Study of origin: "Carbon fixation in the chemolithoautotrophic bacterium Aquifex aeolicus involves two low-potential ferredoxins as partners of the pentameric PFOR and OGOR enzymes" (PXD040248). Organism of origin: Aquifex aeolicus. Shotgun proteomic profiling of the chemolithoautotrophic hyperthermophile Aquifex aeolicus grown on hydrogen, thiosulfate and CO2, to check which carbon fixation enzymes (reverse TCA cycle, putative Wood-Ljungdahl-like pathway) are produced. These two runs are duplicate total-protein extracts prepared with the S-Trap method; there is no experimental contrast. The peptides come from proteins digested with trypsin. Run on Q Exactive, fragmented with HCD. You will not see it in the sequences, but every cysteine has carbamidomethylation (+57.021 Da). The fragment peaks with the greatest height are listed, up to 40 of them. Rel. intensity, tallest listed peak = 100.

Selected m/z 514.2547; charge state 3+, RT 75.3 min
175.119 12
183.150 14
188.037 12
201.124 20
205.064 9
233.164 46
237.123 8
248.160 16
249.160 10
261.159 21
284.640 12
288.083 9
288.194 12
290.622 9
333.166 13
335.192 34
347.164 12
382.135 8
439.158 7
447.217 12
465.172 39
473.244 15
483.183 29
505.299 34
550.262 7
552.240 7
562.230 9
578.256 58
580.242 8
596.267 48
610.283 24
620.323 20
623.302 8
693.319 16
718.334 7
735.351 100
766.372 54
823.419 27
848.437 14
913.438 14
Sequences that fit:
1. DEHTIPLN[Deamidated]DGISTK (0.99)
Elemental formula: C65H105N17O26 | Monoisotopic mass: 1539.7417 Da | Precursor error: +0.4 ppm | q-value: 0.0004 | Protein match: DNA-directed RNA polymerase subunit beta' (rpoC, O67763) | Organism: Aquifex aeolicus | Observed mass: 1539.742 Da
Labelled peaks: 201.124 is IS internal, 248.160 is y2, 288.083 is N[Deamidated]DG internal, 335.192 is y3, 347.164 is b6^2+, 382.135 is b3, 465.172 is b4-H2O, 473.244 is y9^2+, 483.183 is b4, 505.299 is y5, 578.256 is b5-H2O, 596.267 is b5, 620.323 is y6, 693.319 is b6, 735.351 is y7, 848.437 is y8